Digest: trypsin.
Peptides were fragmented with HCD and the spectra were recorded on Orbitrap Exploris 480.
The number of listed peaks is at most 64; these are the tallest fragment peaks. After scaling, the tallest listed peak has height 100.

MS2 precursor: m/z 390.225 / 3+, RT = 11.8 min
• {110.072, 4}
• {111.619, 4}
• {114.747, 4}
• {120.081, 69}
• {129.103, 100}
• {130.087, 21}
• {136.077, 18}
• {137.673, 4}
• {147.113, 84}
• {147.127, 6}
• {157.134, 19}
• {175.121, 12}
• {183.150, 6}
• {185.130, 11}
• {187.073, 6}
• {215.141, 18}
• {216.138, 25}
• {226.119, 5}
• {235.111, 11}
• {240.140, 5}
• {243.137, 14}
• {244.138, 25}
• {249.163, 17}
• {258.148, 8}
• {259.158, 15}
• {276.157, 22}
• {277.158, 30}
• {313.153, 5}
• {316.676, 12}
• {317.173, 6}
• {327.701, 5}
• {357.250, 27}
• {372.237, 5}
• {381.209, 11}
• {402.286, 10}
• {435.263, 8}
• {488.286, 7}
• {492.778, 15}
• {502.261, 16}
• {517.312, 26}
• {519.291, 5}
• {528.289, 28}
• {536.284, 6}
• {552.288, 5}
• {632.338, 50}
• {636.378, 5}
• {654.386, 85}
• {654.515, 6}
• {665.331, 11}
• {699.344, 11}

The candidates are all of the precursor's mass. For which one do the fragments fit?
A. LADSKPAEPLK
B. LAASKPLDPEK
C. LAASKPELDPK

Candidate A.

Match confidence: 99%
Ion assignments: 129.103: y1-H2O, 130.087: y1-NH3, 147.113: y1, 157.134: a2, 185.130: b2, 258.148: b5 2+, 327.701: y6 2+, 357.250: y3, 435.263: y8 2+, 492.778: y9 2+, 519.291: y10-H2O 2+, 528.289: y10 2+, 636.378: y6-H2O, 654.386: y6